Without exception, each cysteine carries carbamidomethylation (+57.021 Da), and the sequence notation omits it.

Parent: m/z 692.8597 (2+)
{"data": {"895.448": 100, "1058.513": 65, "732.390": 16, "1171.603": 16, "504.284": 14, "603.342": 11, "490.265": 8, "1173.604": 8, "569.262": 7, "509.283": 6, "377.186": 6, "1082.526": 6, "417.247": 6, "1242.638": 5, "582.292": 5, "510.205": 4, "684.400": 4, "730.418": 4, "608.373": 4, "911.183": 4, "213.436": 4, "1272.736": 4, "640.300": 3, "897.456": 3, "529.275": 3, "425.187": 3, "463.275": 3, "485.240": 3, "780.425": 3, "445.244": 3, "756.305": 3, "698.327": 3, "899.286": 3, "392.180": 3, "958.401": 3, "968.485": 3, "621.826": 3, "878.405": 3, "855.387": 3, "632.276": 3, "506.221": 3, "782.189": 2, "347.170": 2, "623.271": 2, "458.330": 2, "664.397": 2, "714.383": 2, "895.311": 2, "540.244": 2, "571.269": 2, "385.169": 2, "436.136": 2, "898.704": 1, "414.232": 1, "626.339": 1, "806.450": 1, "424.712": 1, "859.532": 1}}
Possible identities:
1. AAALYYEVSNVGK, probability 0.99
Mods: none
Precursor error: +1.0 ppm
Share of listed intensity explained: 67%
Cleavages seen: 9 of 12
Measured neutral mass: 1383.705 Da
Order taken from the database: V11-K13
Annotation: y8 (895.45), y9 (1058.51), y7 (732.39), y10 (1171.60), y5 (504.28), y6 (603.34), b5 (490.27), int. LYYE (569.26), b10 (1082.53), y4 (417.25), y11 (1242.64), int. YEV (392.18), b9 (968.49), y11++ (621.83), y7-H2O (714.38)

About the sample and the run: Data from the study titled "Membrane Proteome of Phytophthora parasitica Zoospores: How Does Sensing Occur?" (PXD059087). The sample analysed here came from Phytophthora nicotianae. Conditions of this sample: material: zoospore flagella membrane fraction; time: zoospore stage; medium: V8 liquid medium, then 2% water agar for 7 days, zoospores released in water; extract: membrane-enriched (Mem-PER), SDS-PAGE gel band in-gel tryptic digest. The protein sample was treated with trypsin for digestion. These spectra were measured on timsTOF Pro.